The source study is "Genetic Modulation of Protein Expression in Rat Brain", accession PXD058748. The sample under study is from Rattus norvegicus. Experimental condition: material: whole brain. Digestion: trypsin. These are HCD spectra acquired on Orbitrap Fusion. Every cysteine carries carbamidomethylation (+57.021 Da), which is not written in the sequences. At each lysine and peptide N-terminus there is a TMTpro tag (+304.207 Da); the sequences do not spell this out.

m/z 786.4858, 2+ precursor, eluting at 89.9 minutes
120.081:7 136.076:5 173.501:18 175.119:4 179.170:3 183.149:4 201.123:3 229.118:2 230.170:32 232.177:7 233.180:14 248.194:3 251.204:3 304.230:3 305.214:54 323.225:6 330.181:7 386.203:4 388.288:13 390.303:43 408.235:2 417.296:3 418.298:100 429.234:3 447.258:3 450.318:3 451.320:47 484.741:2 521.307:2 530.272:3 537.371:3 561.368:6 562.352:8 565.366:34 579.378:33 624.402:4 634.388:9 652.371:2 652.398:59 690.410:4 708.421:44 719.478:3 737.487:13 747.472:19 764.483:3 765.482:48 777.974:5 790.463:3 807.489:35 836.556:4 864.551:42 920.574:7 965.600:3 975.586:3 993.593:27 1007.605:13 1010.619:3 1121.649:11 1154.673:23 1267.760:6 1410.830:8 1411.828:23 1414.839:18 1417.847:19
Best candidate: IFSIVEQK
Reliability: 99%
Other contenders: -
PTMs: only the fixed ones | Chemical formula: C61[13C]14H124N12[15N]4O19 | Theoretical neutral mass: 1570.9580 Da | Matched intensity: 76% | Backbone bonds with an ion: 7 of 7 | Protein: Histidine--tRNA ligase, cytoplasmic (Hars1, Q4QQV4) | Protein positions: 389-396 | Residues whose order the peaks leave open: none
Marked peaks: 451.320 = y1; 579.378 = y2; 708.421 = y3; 807.489 = y4; 920.574 = y5; 1007.605 = y6; 1154.673 = y7; 418.298 = b1; 565.366 = b2; 652.398 = b3; 765.482 = b4; 864.551 = b5; 993.593 = b6; 1121.649 = b7; 561.368 = y2-H2O; 562.352 = y2-NH3; 690.410 = y3-H2O; 790.463 = y4-NH3; 634.388 = b3-H2O; 747.472 = b4-H2O; 975.586 = b6-H2O; 390.303 = a1; 537.371 = a2; 624.402 = a3; 737.487 = a4; 836.556 = a5; 965.600 = a6; 777.974 = parent-NH3++; 201.123 = SI internal; 229.118 = VE internal; 429.234 = SIVE internal; 447.258 = FSIV internal; 120.081 = immonium F; 305.214 = intact tag